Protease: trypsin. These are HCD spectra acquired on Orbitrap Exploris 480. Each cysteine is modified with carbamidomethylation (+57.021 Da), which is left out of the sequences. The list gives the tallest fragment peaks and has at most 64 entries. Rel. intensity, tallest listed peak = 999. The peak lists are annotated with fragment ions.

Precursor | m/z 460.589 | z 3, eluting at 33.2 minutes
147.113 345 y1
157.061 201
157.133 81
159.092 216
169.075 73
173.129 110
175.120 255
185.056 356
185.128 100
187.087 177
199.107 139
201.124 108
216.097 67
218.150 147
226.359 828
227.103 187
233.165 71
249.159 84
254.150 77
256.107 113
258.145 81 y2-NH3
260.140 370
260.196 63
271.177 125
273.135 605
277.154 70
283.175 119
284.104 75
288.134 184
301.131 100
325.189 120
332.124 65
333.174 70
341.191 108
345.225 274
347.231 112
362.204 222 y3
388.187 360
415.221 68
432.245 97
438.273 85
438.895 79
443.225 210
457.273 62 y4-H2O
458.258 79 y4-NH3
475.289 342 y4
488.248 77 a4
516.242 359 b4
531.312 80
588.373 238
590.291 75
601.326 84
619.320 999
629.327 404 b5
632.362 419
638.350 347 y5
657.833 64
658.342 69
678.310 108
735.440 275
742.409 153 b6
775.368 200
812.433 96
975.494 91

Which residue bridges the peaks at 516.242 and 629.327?
Delta = 113.085; match: leucine or isoleucine (L/I) (residue mass 113.084).

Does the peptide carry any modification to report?
No, none to report.

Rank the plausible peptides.
RTEELIYLSQK, very strong